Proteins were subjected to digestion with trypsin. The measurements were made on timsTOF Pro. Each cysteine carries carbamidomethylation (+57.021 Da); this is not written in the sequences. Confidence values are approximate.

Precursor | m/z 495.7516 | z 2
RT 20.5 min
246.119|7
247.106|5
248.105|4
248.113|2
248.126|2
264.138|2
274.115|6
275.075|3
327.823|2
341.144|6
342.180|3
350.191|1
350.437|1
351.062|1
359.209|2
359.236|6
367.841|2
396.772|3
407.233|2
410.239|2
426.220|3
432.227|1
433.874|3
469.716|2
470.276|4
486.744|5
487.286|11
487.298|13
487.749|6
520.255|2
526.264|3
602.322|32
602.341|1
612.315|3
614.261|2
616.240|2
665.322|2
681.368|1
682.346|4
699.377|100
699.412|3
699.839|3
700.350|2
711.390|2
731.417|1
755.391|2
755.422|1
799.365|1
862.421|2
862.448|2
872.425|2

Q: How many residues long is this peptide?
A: 8 residues.

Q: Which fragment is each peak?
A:
359.236	y3 +LAR
487.298	y4 +Q
602.322	y5 +D
699.377	y6 +P
350.191	y6++
862.448	y7 +Y
470.276	y4-NH3
681.368	y6-H2O
682.346	y6-NH3
274.115	b2-H2O
614.261	b5-H2O
799.365	b7-NH3
264.138	a2
486.744	parent-H2O++
341.144	int. PDQ

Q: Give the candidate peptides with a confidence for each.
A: QYPDQLAR
Conf.: 99%
Other contenders: -

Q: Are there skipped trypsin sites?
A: Missed cleavages: none.

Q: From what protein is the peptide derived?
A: ATP-dependent protease subunit HslV (hslV, Q9A239), residues 79 to 86.